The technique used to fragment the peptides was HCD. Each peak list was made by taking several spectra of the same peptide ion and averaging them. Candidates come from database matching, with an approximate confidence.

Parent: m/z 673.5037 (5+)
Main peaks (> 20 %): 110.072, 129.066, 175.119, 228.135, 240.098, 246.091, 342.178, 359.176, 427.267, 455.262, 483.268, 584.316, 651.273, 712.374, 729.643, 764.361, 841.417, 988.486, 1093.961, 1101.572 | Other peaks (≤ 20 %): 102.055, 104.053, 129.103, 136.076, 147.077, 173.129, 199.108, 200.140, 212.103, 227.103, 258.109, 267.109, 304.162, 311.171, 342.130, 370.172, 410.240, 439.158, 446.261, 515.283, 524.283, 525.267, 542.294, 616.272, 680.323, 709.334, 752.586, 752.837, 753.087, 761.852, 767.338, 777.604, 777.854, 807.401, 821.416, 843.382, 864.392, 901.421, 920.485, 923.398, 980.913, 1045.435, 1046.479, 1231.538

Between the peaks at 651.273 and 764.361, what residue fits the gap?
Difference 113.088, in line with leucine or isoleucine (L/I) (residue mass 113.084).

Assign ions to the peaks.
175.12 is y1, 304.16 is y2, 651.27 is y5, 764.36 is y6, 901.42 is y7, 1231.54 is y10, 616.27 is y10^2, 680.32 is y11^2, 761.85 is y12^2, 843.38 is y13^2, 923.40 is y14^2, 980.91 is y15^2, 1045.44 is y16^2, 1093.96 is y17^2, 729.64 is y17^3, 767.34 is y18^3, 258.11 is b2, 240.10 is b2-H2O, 102.06 is a1, 199.11 is int(PE-CO), 200.14 is int(QV-CO), 227.10 is int(PE), 228.14 is int(QV), 267.11 is int(EH), 342.13 is int(PED), 439.16 is int(GDEH), 104.05 is immonium M, 110.07 is immonium H, 136.08 is immonium Y

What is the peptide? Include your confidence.
EQVGDEHIGVIPEDC[+57.0215]YYKDQSHLSMEER [99%]

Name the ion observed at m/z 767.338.
The peak at m/z 767.338 is assigned to y18^3, which represents the last 18 residues (IPEDCYYKDQSHLSMEER), charge 3+.

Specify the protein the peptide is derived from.
Uridine kinase (udk, P0A8F4), residues 34 to 61.

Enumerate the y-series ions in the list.
y1, y2, y5, y6, y7, y10, y11, y12, y13, y14, y15, y16, y17 and y18.

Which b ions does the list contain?
b2.